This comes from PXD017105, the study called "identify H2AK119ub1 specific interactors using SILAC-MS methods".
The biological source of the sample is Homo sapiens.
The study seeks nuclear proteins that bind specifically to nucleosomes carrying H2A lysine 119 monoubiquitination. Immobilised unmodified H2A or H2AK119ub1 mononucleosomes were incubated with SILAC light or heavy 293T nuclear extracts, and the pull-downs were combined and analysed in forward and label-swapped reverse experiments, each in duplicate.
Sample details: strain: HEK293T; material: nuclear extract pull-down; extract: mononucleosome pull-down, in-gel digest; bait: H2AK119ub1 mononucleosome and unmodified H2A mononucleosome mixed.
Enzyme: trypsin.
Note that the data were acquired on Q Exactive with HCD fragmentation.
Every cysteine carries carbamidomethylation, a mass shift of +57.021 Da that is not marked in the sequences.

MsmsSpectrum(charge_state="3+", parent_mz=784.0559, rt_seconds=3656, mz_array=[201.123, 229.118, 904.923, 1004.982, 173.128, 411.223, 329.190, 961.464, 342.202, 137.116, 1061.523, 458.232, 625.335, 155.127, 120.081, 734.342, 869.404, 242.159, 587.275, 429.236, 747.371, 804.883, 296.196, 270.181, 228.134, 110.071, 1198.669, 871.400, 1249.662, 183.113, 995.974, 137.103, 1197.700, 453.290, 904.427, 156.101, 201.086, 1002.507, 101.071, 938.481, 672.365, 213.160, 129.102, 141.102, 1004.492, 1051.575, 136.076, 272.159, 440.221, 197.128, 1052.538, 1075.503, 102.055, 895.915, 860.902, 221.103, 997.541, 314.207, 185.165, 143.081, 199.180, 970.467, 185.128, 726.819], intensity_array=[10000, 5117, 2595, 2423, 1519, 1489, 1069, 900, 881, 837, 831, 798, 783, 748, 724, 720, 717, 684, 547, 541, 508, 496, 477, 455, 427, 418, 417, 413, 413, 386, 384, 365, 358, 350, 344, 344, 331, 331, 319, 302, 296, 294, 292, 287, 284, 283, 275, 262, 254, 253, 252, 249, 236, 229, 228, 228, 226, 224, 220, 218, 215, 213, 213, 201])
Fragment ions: 155.127: y1, 242.159: y2, 329.190: y3, 458.232: y4, 587.275: y5, 734.342: y6, 871.400: y7, 970.467: y8, 1249.662: y10, 625.335: y10++, 747.371: y12++, 804.883: y13++, 869.404: y14++, 904.923: y15++, 961.464: y16++, 1004.982: y17++, 1061.523: y18++, 229.118: b2, 342.202: b3, 429.236: b4, 137.116: y1-H2O, 440.221: y4-H2O, 895.915: y15-H2O++, 995.974: y17-H2O++, 411.223: b4-H2O, 201.123: a2, 314.207: a3, 185.128: internal IA, 201.086: internal AE, 272.159: internal SIA, 102.055: immonium E, 110.071: immonium H, 120.081: immonium F
Sequence: DIISIAEDEDLR[Label:13C(6)15N(4)]VHFEESSK[Label:13C(6)15N(2)]
Estimated confidence: very strong
Mods: a heavy SILAC label on R12 and a heavy SILAC label on K20
Error: +0.2 ppm
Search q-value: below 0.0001
Source protein: X-ray repair cross-complementing protein 6 (XRCC6, P12956)
Protein positions: 219-238
Neutral mass: 2349.146 Da